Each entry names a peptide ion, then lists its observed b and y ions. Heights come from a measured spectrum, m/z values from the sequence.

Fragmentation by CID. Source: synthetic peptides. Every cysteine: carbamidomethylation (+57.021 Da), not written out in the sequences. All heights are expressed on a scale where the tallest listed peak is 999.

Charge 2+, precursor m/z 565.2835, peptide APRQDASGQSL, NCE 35
169.097 13 b2
219.134 290 y2
284.646 9 b5^2+
320.164 8 b6^2+
325.198 87 b3
347.193 45 y3
363.680 13 b7^2+
392.191 37 b8^2+
404.214 56 y4
453.257 108 b4
456.220 645 b9^2+
491.246 999 y5
499.736 919 b10^2+
529.765 186 y10^2+
568.284 25 b5
639.321 414 b6
677.310 61 y7
726.353 337 b7
783.374 149 b8
805.369 48 y8
911.433 702 b9
961.470 36 y9
998.465 23 b10

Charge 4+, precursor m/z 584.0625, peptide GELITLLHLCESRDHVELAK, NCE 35
187.071 476 b2
218.150 6 y2
230.642 2 y4^2+
232.806 3 y6^3+
271.148 13 y7^3+
280.176 10 y5^2+
300.155 999 b3
323.182 13 y8^3+
331.234 19 y3
348.706 23 y6^2+
352.193 7 y9^3+
395.207 66 y10^3+
406.219 10 y7^2+
413.239 397 b4
439.261 35 b8^2+
448.551 15 y11^3+
460.277 19 y4
484.270 16 y8^2+
486.245 95 y12^3+
508.273 93 b13^3+
514.287 100 b5
527.786 229 y9^2+
531.932 376 y13^3+
546.615 35 b14^3+
559.345 21 y5
569.626 701 y14^3+
575.818 892 b10^2+
592.302 31 b15^3+
592.307 31 y10^2+
607.321 380 y15^3+
627.371 116 b6
640.339 58 b11^2+
668.339 30 b17^3+
696.404 34 y6
706.033 27 b18^3+
716.393 25 y18^3+
728.864 135 y12^2+
729.712 47 b19^3+
740.455 110 b7
759.407 11 y19^3+
797.394 105 y13^2+
811.431 27 y7
819.419 22 b14^2+
853.936 41 y14^2+
877.514 9 b8
887.949 33 b15^2+
910.478 30 y15^2+
937.483 2 b16^2+
967.532 5 y8
1002.004 8 b17^2+
1017.544 2 y17^2+
1054.564 4 y9
1058.546 1 b18^2+
1094.065 8 b19^2+
1150.629 1 b10
1456.721 1 y12

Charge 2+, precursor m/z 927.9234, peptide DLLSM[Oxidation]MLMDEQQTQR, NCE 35
303.178 65 y2
342.202 22 b3
404.225 314 y3
429.234 15 b4
518.230 2 y8^2+
532.284 322 y4
576.270 98 b5
640.292 9 y10^2+
660.342 408 y5
707.310 206 b6
713.810 36 y11^2+
757.326 334 y12^2+
789.385 355 y6
813.868 269 y13^2+
820.394 494 b7
870.410 52 y14^2+
904.412 822 y7
951.435 343 b8
1035.452 999 y8
1066.462 190 b9
1148.536 453 y9
1195.504 263 b10
1279.577 262 y10
1323.563 242 b11
1426.612 86 y11
1451.621 318 b12
1513.644 91 y12
1552.669 103 b13
1626.728 5 y13
1680.728 127 b14

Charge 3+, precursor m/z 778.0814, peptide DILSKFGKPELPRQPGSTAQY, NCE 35
229.118 20 b2
279.168 1 b5^2+
310.140 49 y2
342.202 32 b3
381.177 11 y3
381.213 11 b7^2+
429.234 32 b4
445.261 9 b8^2+
482.225 12 y4
552.775 69 y10^2+
557.329 49 b5
558.308 31 b10^2+
569.257 10 y5
609.317 139 y11^2+
614.850 85 b11^2+
626.278 44 y6
663.377 27 b12^2+
673.839 36 y12^2+
704.398 59 b6
722.365 99 y13^2+
723.331 106 y7
741.427 37 b13^2+
761.419 35 b7
786.412 13 y14^2+
805.457 212 b14^2+
814.923 85 y15^2+
851.389 13 y8
853.983 19 b15^2+
882.494 52 b16^2+
888.457 301 y16^2+
889.514 141 b8
926.010 111 b17^2+
952.505 124 y17^2+
976.534 283 b18^2+
986.567 6 b9
996.021 214 y18^2+
1007.490 7 y9
1012.052 999 b19^2+
1052.563 118 y19^2+
1076.081 623 b20^2+
1104.543 107 y10
1109.105 4 y20^2+
1115.609 21 b10
1217.627 15 y11
1228.694 40 b11
1346.670 2 y12
1443.723 14 y13
1609.906 1 b14

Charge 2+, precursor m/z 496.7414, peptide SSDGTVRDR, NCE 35
175.071 125 b2
175.119 125 y1
273.161 9 y4^2+
290.098 20 b3
290.146 20 y2
323.685 4 y5^2+
347.120 3 b4
352.172 999 b7^2+
352.196 999 y6^2+
409.686 49 b8^2+
409.709 49 y7^2+
446.247 9 y3
453.225 12 y8^2+
545.315 3 y4
547.236 10 b6
646.363 3 y5
703.337 18 b7
703.385 18 y6
818.364 210 b8
818.411 210 y7

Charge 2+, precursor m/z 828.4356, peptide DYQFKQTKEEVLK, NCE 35
260.197 34 y2
279.098 28 b2
359.265 44 y3
373.226 31 y6^2+
407.156 90 b3
456.217 29 b7^2+
488.308 75 y4
520.264 14 b8^2+
554.225 100 b4
617.350 84 y5
625.361 104 y10^2+
649.307 37 b10^2+
682.320 219 b5
689.390 192 y11^2+
698.841 96 b11^2+
745.445 113 y6
755.383 224 b12^2+
770.922 708 y12^2+
810.378 999 b6
846.493 127 y7
911.426 66 b7
974.552 180 y8
1039.521 43 b8
1102.647 188 y9
1168.563 63 b9
1249.715 142 y10
1297.606 66 b10
1377.774 8 y11
1396.674 110 b11
1509.758 62 b12
1540.837 2 y12

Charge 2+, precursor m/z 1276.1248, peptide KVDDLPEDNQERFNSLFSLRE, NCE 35
417.246 15 y3
458.225 47 b4
504.278 48 y4
571.309 75 b5
642.291 3 b11^2+
651.346 65 y5
668.361 9 b6
699.362 9 y11^2+
720.342 3 b12^2+
763.392 26 y12^2+
764.430 44 y6
797.404 48 b7
820.413 999 y13^2+
851.462 67 y7
894.413 77 b15^2+
912.431 465 b8
942.448 62 y15^2+
950.955 6 b16^2+
965.505 92 y8
1024.490 41 b17^2+
1026.474 24 b9
1068.006 9 b18^2+
1112.573 121 y9
1124.548 19 b19^2+
1154.532 125 b10
1212.077 654 y20^2+
1268.675 55 y10
1283.575 16 b11

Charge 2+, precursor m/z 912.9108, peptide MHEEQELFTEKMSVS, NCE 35
269.107 33 b2
292.150 2 y3
391.192 5 y7^2+
398.149 37 b3
423.191 16 y4
449.192 4 b7^2+
521.268 8 y9^2+
527.192 52 b4
551.286 75 y5
573.250 4 b9^2+
655.250 59 b5
680.328 55 y6
701.819 44 b11^2+
714.340 26 y12^2+
767.339 236 b12^2+
781.376 159 y7
784.293 119 b6
810.855 323 b13^2+
847.391 162 y14^2+
860.389 999 b14^2+
897.377 194 b7
928.444 54 y8
1041.529 47 y9
1044.446 296 b8
1145.493 92 b9
1170.571 30 y10
1274.536 136 b10
1298.630 26 y11
1402.631 41 b11
1427.672 45 y12
1533.671 13 b12
1556.715 82 y13
1620.703 6 b13
1693.774 2 y14

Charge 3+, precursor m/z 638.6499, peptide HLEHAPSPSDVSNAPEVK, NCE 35
188.116 3 y3^2+
190.600 2 b3^2+
246.181 97 y2
251.150 74 b2
259.130 30 b4^2+
272.160 10 y5^2+
294.648 32 b5^2+
329.182 10 y6^2+
343.174 30 b6^2+
375.224 12 y3
380.193 25 b3
386.690 135 b7^2+
422.232 29 y8^2+
435.217 26 b8^2+
472.277 247 y4
478.733 102 b9^2+
517.252 141 b4
523.262 25 y10^2+
536.246 999 b10^2+
543.314 140 y5
571.788 813 y11^2+
585.781 318 b11^2+
588.289 942 b5
615.304 40 y12^2+
629.297 522 b12^2+
657.357 169 y6
663.830 351 y13^2+
685.342 20 b6
686.318 125 b13^2+
699.349 161 y14^2+
721.837 415 b14^2+
744.389 648 y7
767.878 26 y15^2+
770.363 31 b15^2+
772.374 192 b7
832.400 143 y16^2+
834.884 277 b16^2+
843.457 210 y8
869.426 18 b8
884.418 156 b17^2+
888.942 103 y17^2+
956.458 13 b9
958.484 140 y9
1045.516 85 y10
1071.485 41 b10
1142.569 131 y11
1170.554 9 b11
1229.601 22 y12
1257.586 1 b12
1326.654 34 y13
1371.629 1 b13
1442.666 7 b14

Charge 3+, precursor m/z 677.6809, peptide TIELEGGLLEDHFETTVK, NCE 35
215.139 192 b2
246.181 1 y2
289.163 3 y5^2+
344.182 148 b3
347.229 3 y3
431.227 10 y7^2+
448.277 12 y4
457.266 101 b4
488.740 37 y8^2+
553.262 119 y9^2+
577.319 7 y5
586.308 103 b5
609.804 127 y10^2+
654.328 12 b12^2+
666.346 99 y11^2+
694.856 209 y12^2+
723.367 999 y13^2+
724.388 178 y6
727.862 2 b13^2+
787.888 863 y14^2+
813.435 15 b8
861.446 6 y7
893.431 6 b16^2+
926.519 21 b9
942.965 1 b17^2+
965.494 24 y17^2+
976.473 16 y8
1055.562 5 b10
1105.516 12 y9
1170.589 2 b11
1218.600 5 y10
1445.727 3 y13

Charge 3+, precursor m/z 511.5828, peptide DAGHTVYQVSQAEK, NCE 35
147.113 24 y1
174.100 1 y3^2+
187.071 38 b2
191.079 5 b4^2+
238.129 2 y4^2+
244.093 50 b3
276.155 33 y2
281.645 78 y5^2+
291.138 19 b6^2+
331.179 121 y6^2+
347.193 87 y3
372.669 226 b7^2+
381.152 119 b4
395.209 115 y7^2+
436.698 999 b8^2+
475.251 143 y4
476.740 285 y8^2+
482.199 88 b5
486.233 976 b9^2+
526.275 23 y9^2+
529.749 121 b10^2+
562.283 959 y5
576.798 16 y10^2+
581.268 222 b6
593.778 47 b11^2+
629.297 116 b12^2+
661.352 801 y6
673.839 197 y12^2+
709.357 11 y13^2+
744.331 195 b7
789.410 135 y7
872.390 232 b8
952.473 10 y8
971.458 45 b9
1058.490 2 b10
1152.589 1 y10
1186.549 1 b11
1257.586 1 b12